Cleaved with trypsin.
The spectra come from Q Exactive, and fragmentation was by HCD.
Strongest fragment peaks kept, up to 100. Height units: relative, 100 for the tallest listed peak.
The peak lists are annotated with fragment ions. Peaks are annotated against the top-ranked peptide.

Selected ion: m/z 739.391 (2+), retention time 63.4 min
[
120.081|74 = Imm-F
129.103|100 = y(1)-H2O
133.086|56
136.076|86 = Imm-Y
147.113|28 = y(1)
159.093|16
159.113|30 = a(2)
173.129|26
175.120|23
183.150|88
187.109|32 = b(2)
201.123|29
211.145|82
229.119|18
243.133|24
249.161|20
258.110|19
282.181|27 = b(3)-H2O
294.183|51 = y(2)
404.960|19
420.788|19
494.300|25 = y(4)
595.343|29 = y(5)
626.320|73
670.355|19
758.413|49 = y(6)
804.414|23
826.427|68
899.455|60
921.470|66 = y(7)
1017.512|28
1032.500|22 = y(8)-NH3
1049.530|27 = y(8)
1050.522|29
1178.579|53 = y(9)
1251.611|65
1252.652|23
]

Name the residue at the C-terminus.
Lysine (K).

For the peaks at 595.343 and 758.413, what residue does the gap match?
Gap of 163.070 observed, consistent with residue mass 163.063 for tyrosine (Y).

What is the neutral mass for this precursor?
Evaluating 2 × (m/z − 1.00728) gives 1476.767 Da.

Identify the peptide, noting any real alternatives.
VSIEQYYTSLFK
Estimated confidence: 0.99

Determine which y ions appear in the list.
y1, y2, y4, y5, y6, y7, y8 and y9.

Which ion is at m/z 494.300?
The peak at m/z 494.300 is the ion y(4), which here means the last 4 residues (SLFK), charge 1+.

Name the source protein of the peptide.
Probable serine/threonine-protein kinase ndrB (ndrB, Q54IH8), residues 66 to 77.